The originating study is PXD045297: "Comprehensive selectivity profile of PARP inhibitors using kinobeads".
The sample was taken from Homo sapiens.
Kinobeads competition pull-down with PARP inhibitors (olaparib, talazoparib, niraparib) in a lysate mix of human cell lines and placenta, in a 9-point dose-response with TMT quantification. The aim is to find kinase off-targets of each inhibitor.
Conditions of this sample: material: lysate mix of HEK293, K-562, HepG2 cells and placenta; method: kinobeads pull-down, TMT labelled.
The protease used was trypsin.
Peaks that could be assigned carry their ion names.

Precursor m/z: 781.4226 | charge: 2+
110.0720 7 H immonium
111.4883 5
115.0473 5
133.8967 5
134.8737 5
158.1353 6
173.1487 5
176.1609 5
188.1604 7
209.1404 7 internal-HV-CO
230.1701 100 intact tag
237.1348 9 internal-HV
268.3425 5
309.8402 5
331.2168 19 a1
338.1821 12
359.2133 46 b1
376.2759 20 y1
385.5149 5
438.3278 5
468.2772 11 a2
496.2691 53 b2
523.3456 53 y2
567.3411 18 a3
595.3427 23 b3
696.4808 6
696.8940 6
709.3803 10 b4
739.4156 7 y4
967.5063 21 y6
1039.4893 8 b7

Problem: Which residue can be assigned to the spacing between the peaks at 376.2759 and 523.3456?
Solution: Observed difference: 147.0697. Matching residue: phenylalanine (F). Residue mass: 147.0684.

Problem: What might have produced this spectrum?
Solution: (+229.16)-EHVNNTDFK(+229.16)
Assignment confidence: 99%

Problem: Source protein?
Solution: Casein kinase II subunit alpha (CSNK2A1, P68400), residues 114 to 122; the same sequence is also encoded elsewhere (other genes: 1).